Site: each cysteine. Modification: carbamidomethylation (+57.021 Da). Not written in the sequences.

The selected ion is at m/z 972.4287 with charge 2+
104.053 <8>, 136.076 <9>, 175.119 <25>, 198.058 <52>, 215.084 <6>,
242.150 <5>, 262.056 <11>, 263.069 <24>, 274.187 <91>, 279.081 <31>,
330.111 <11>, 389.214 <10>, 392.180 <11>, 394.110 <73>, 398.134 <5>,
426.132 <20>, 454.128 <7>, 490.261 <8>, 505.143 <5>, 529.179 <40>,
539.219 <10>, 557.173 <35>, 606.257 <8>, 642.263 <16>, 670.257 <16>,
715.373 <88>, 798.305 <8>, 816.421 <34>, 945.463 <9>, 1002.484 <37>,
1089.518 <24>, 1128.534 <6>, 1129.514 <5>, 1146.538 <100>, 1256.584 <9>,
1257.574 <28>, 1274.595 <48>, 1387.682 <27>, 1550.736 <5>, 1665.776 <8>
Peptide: MM[Oxidation]DYLQGSGETPQTDVR
P(correct): 65%
Not ruled out: M[Oxidation]MDYLQGSGETPQTDVR (prob. 35%)
Same sequence; the site is what is uncertain.
Protein: Neutral alpha-glucosidase AB (GANAB, Q14697)
Matched peaks (top candidate):
1146.538 → y11+
274.187 → y2+
715.373 → y6+
394.110 → b3+
1274.595 → y12+
529.179 → a4+
1002.484 → y9+
557.173 → b4+
816.421 → y7+
279.081 → b2+
1257.574 → y12-NH3+
1387.682 → y13+
175.119 → y1+
263.069 → int(M[Oxidation]D)
1089.518 → y10+
426.132 → int(M[Oxidation]DY)
642.263 → a5+
670.257 → b5+
392.180 → int(DYL)
330.111 → b3-CH4SO+
539.219 → int(M[Oxidation]DYL)
389.214 → y3+
136.076 → imm Y
945.463 → y8+
1256.584 → y12-H2O+
490.261 → y4+
606.257 → b5-CH4SO+
104.053 → imm M
1665.776 → y15+
1128.534 → y11-H2O+
215.084 → b2-CH4SO+
1129.514 → y11-NH3+
1550.736 → y14+
242.150 → int(LQ)

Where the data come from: organism=Homo sapiens. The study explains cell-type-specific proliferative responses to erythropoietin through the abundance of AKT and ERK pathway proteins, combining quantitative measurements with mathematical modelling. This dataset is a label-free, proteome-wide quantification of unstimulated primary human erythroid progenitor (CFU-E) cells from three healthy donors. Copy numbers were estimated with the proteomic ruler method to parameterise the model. Sample details: strain: primary erythroid progenitor (CFU-E) cells; material: whole cell lysate; clinical group: healthy donor; treatment: unstimulated, growth factor deprived; method: label-free LC-MS/MS, Q Exactive. The digesting enzyme was trypsin. The spectra were recorded with HCD fragmentation.